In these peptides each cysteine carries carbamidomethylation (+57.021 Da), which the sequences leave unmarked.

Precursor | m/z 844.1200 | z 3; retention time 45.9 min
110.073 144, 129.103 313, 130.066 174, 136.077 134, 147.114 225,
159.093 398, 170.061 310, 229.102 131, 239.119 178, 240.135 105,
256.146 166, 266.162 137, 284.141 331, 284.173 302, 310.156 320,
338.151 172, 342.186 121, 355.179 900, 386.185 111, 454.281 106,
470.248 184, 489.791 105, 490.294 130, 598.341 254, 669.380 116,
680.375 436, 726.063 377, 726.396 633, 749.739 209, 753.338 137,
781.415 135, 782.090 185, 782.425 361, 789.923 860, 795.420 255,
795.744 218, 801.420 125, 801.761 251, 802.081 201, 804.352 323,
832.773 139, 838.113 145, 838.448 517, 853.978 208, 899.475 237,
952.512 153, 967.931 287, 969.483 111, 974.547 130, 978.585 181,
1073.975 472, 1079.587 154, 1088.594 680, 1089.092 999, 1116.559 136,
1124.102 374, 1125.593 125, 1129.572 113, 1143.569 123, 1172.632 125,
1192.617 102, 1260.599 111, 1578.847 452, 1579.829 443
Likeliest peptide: WPAPMLQKPPYQDGLKPEGIHK - 99%
Elemental formula: C118H180N30O30S
Monoisotopic mass: 2529.3202 Da
Bond coverage: 11 of 21
From protein: Calreticulin-3 (CALR3, Q96L12)
Order not shown by the fragments: P4-M5, L6-Q7, P9-D13, G14-K16, P17-E18, G19-I20
What each peak is: immonium H (110.073); y(1)-18 (129.103); immonium Y (136.077); y(1) (147.114); immonium W (159.093); int. PM (229.102); a(2) (256.146); y(2)-18 (266.162); b(2) (284.141); y(2) (284.173); int. PML (342.186); b(3) (355.179); y(4) (454.281); int. PMLQ (470.248); y(9)^2+ (489.791); y(9)^2+ 13C (490.294); int. PMLQK (598.341); y(6) (680.375); y(19)^3+ (726.063); y(19)^3+ 13C (726.396); y(20)^3+ (749.739); y(14)-17^2+ (781.415); y(21)^3+ (782.090); y(21)^3+ 13C (782.425); y(14)^2+ (789.923); precursor-18^3+ (838.113); precursor-17^3+ (838.448); y(15)^2+ (853.978); b(8) (952.512); y(17)^2+ (974.547); y(9) (978.585); y(19)-18^2+ (1079.587); y(19)^2+ (1088.594); y(19)^2+ 13C (1089.092); b(20)^2+ (1124.102); y(21)^2+ (1172.632); b(21)^2+ (1192.617); y(14) (1578.847)

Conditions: Sample origin: Homo sapiens. Acquired with HCD fragmentation.